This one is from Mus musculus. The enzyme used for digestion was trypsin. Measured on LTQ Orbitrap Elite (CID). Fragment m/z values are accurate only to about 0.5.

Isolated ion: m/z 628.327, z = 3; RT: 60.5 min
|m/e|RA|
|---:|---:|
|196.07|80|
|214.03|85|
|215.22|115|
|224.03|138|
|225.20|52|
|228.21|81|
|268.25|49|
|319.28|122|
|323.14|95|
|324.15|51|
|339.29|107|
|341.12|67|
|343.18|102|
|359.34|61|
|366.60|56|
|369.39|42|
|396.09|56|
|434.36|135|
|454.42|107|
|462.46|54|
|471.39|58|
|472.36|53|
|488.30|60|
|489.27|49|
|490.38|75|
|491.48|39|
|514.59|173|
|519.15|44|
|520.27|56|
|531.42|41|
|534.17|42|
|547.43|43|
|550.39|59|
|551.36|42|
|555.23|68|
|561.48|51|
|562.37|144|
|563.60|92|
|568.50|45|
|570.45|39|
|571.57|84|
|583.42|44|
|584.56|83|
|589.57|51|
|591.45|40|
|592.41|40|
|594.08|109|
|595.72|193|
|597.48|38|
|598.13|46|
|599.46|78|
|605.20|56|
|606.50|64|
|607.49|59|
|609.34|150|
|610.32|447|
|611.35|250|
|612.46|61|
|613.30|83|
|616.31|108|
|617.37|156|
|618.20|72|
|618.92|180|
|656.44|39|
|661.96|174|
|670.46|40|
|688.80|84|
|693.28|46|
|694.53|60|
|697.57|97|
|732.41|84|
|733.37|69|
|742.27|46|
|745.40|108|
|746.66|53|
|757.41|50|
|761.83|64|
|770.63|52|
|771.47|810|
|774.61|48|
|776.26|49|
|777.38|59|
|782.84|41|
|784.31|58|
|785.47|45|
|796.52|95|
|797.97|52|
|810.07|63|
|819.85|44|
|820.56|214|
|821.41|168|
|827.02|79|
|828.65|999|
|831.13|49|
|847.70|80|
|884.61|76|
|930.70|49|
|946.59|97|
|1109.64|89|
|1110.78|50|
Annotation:
215.22,y2-NH3
228.21,b2
319.28,y3
343.18,b3
434.36,y4
490.38,b4
514.59,y14+++
561.48,b5
562.37,y5
697.57,y13++
732.41,y7
828.65,y15++
946.59,y9
1109.64,y10
1110.78,y10 isotope
Best hit: VKDFANVYVDAVKDSGR
Match confidence: almost certain
Mods: none
Elemental formula: C83H131N23O27
Matched intensity: 25%
Bonds covered: 10 of 16
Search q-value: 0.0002